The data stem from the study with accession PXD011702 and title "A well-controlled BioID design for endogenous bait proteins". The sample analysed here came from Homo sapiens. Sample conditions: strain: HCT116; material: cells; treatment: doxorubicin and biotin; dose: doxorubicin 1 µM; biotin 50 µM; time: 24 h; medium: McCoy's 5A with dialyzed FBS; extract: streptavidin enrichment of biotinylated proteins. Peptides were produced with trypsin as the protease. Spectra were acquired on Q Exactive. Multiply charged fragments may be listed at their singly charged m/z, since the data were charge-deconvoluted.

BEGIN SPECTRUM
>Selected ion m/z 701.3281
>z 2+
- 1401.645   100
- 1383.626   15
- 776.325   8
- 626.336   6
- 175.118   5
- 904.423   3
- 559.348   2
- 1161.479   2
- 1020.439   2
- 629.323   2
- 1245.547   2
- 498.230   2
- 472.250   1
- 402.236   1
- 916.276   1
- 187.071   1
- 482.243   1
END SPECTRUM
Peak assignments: 175.118 y1 +R | 626.336 y5 | 904.423 y7 +YD | 1245.547 y10 +PED | 498.230 b4 | 776.325 b6 +YD | 1401.645 precursor
Matches: {"RPEDYDIHNSR": "90%"}
Modifications: none | Formula: C58H88N20O21 | Theoretical neutral mass: 1400.6433 Da | Error: -1.2 ppm | Matched intensity: 82% | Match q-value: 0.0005 | Protein match: YTH domain-containing protein 1 (YTHDC1, Q96MU7) | Location: 536-546 | Observed mass: 1400.642 Da | Order not fixed by the main ion series: P2-D4, Y5-D6, I7-S10